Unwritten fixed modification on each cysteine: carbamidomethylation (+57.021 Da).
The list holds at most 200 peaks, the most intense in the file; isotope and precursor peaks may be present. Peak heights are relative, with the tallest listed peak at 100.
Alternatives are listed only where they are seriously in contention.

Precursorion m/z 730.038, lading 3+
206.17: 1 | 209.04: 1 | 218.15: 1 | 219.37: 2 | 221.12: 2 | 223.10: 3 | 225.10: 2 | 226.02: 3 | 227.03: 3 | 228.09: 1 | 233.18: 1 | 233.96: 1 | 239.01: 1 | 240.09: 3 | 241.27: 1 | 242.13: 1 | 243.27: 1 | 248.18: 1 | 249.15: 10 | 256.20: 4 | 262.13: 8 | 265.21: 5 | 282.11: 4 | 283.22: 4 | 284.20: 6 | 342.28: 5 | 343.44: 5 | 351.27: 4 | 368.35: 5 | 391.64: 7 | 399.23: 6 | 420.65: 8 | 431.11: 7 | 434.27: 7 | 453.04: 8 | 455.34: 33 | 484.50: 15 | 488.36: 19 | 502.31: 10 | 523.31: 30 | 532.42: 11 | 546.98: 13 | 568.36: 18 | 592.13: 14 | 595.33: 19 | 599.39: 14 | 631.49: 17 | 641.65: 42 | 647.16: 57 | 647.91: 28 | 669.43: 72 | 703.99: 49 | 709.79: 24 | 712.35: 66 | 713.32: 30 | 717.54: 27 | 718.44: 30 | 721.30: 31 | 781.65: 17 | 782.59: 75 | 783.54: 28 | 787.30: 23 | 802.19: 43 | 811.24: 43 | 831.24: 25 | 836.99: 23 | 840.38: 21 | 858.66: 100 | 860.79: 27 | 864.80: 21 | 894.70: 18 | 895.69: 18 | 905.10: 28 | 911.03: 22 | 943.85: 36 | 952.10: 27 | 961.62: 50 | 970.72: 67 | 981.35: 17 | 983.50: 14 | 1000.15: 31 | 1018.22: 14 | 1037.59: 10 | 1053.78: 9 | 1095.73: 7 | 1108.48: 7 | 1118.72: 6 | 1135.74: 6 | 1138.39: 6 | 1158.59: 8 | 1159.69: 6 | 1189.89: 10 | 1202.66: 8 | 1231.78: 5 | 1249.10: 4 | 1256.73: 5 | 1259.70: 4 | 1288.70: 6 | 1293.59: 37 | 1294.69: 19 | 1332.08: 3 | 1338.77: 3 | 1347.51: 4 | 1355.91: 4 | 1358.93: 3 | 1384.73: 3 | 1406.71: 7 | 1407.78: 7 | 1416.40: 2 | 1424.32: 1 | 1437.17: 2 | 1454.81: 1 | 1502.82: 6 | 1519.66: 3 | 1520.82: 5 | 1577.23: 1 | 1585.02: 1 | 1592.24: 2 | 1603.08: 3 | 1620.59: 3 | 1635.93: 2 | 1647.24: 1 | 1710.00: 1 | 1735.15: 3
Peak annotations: 368.35: y3 +VNK[Label:13C(6)15N(2)], 455.34: y4 +S, 568.36: y5 +L, 669.43: y6 +T, 782.59: y7 +L, 970.72: y17^2, 249.15: b2 +TF, 1108.48: b9, 1293.59: b11 +NA, 647.16: b11^2, 1406.71: b12 +I, 703.99: b12^2, 1519.66: b13 +L, 811.24: b14^2 +T, 911.03: b16^2 +LS, 351.27: y3-NH3, 1338.77: y12-H2O, 802.19: b14-H2O^2, 858.66: b15-H2O^2, 221.12: a2, 961.62: y17-H2O^2 or b8, 783.54: y7 M+1, 1294.69: b11 M+1, 1407.78: b12 M+1
Call: TFPNNEEEFNAILTLSVNK[Label:13C(6)15N(2)], confident, 99%
Elemental formula: C91[13C]6H150N22[15N]2O33 | Calculated mass: 2187.0939 Da | Intensity explained: 42% | Cleavages seen: 8 of 18 | Observed mass: 2187.092 Da | Residues the ladder does not order: T1-F2, P3-F9, N10-A11, V17-K19

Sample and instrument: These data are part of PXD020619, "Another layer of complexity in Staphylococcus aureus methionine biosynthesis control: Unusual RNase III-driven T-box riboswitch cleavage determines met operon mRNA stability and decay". The biological source of the sample is Staphylococcus aureus subsp. aureus str. Newman. Sample details: strain: Newman; material: cells; medium: chemically defined medium without methionine; treatment: methionine addition after methionine deprivation; dose: 10 mM methionine. The sample was digested using trypsin. Fragment tolerance: 0.5 m/z.